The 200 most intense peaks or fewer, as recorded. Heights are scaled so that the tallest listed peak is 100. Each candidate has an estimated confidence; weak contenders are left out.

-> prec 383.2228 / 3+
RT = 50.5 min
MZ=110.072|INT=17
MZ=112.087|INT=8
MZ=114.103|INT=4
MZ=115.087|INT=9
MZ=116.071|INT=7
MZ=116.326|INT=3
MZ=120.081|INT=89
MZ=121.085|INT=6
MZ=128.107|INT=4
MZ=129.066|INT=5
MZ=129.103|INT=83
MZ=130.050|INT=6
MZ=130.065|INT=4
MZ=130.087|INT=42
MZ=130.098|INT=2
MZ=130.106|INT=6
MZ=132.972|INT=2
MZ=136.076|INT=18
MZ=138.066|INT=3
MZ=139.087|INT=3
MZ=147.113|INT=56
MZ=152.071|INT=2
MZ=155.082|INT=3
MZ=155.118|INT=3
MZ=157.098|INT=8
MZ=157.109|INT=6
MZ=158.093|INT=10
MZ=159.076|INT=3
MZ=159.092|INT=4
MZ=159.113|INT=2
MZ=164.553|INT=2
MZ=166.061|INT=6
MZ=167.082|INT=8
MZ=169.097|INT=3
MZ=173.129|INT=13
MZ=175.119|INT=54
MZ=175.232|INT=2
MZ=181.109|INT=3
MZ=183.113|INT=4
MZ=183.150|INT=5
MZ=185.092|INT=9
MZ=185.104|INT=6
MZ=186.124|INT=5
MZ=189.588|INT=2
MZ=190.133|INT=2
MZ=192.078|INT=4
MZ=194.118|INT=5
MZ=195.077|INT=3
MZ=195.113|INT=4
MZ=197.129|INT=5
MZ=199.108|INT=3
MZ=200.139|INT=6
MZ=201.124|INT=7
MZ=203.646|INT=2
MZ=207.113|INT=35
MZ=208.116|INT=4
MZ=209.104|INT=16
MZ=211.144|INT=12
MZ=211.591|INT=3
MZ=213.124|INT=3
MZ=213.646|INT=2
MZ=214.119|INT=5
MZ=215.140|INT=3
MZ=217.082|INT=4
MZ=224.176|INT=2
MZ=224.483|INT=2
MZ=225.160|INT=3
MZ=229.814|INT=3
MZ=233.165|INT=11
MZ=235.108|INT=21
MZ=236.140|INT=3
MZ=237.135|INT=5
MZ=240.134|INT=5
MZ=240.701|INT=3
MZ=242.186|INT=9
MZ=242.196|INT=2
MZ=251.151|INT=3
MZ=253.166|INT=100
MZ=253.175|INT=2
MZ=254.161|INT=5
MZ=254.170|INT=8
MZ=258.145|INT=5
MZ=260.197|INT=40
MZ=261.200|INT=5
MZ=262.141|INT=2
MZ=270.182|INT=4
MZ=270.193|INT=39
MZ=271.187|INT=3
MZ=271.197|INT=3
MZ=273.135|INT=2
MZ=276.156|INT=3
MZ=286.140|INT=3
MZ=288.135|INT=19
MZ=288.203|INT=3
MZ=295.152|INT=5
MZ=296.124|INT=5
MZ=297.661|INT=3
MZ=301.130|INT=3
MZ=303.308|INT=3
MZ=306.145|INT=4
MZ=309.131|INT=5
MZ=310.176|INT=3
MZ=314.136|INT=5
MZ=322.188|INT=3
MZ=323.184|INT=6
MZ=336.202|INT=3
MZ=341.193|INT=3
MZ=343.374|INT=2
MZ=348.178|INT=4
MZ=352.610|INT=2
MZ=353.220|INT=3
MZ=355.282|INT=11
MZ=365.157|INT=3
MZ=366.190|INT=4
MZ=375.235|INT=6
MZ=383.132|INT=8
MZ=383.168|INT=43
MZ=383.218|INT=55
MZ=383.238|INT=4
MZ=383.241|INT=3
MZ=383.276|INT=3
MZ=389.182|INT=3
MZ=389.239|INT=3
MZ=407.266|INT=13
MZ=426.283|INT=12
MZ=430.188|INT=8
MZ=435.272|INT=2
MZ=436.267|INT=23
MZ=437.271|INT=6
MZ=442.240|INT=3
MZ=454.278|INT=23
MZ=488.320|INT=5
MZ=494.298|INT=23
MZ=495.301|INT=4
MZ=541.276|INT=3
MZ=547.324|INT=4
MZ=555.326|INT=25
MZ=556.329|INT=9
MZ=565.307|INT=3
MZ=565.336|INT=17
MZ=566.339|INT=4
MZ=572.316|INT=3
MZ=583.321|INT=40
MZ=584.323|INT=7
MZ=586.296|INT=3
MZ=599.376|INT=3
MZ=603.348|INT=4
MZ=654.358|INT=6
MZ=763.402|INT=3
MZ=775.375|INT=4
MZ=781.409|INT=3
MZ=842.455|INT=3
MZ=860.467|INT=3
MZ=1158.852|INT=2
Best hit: LRPSEASFLK - 0.99
Calculated mass: 1146.6397 Da; Mass error: +6.0 ppm; Cleavages seen: 8 of 9; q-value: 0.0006; Species: Mus musculus; Precursor neutral mass: 1146.647 Da; Residues whose order the peaks leave open: L1-R2
Fragment annotation: 112.087 (imm(R-NH3)), 120.081 (imm(F)), 121.085 (imm(F) iso1), 129.103 (y1-H2O), 130.087 (y1-NH3), 147.113 (y1), 157.098 (PS-CO internal), 159.076 (AS internal), 167.082 (PS-H2O internal), 175.119 (b3-H2O 2+), 185.092 (PS internal), 207.113 (SF-CO internal), 208.116 (SF-CO internal iso1), 217.082 (SE internal), 235.108 (SF internal), 242.186 (y2-H2O), 242.196 (a2), 253.166 (b2-NH3), 254.161 (RP internal), 254.170 (b2-NH3 iso1), 260.197 (y2), 261.200 (y2 iso1), 270.193 (b2), 271.197 (b2 iso1), 288.135 (ASF-H2O internal), 296.124 (PSE-H2O internal), 306.145 (ASF internal), 314.136 (PSE internal), 323.184 (RPS-H2O internal), 341.193 (RPS internal), 383.218 (parent 3+), 407.266 (y3), 426.283 (a4), 436.267 (b4-H2O), 437.271 (b4-H2O iso1), 454.278 (b4), 494.298 (y4), 495.301 (y4 iso1), 547.324 (y5-H2O), 555.326 (a5), 556.329 (a5 iso1), 565.307 (b5-H2O), 565.336 (y5), 566.339 (y5 iso1), 583.321 (b5), 584.323 (b5 iso1), 654.358 (b6), 763.402 (y7-H2O), 781.409 (y7)

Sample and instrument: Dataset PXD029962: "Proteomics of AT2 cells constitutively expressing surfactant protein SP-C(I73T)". Derived from Mus musculus. Sample details: strain: C57BL/6J; material: isolated lung alveolar type 2 cells; genotype: wild type (WT/CreERT). Digestion enzyme: trypsin. Run on Q Exactive HF, fragmented with HCD.